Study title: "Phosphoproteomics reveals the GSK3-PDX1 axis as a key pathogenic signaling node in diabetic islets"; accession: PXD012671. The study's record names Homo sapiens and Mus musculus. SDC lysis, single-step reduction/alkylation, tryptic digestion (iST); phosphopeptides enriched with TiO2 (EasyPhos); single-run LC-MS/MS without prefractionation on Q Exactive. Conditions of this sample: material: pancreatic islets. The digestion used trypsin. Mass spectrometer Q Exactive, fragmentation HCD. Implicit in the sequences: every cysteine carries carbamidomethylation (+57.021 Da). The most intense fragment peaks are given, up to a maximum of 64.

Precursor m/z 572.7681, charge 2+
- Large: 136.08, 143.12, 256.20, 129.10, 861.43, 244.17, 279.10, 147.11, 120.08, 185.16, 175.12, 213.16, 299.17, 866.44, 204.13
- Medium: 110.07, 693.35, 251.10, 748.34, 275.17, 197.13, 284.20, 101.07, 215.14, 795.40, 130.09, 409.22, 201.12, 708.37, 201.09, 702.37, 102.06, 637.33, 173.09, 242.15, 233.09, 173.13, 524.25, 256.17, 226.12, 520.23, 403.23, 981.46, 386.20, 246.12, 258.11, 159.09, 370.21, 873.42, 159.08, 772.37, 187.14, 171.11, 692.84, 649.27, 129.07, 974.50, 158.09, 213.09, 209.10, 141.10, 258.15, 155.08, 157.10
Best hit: YDASAIDFSR
Chance of being right: 99%
Mods: none; Chemical formula: C50H73N13O18; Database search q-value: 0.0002; Source protein: ETS-related transcription factor Elf-3 (ELF3, P78545); Precursor neutral mass: 1143.522 Da
Peak identities: 120.08 = imm. F, 136.08 = imm. Y, 158.09 = y1-NH3, 175.12 = y1, 251.10 = a2, 279.10 = b2, 409.22 = y3, 524.25 = y4, 637.33 = y5, 708.37 = y6, 795.40 = y7, 866.44 = y8, 981.46 = y9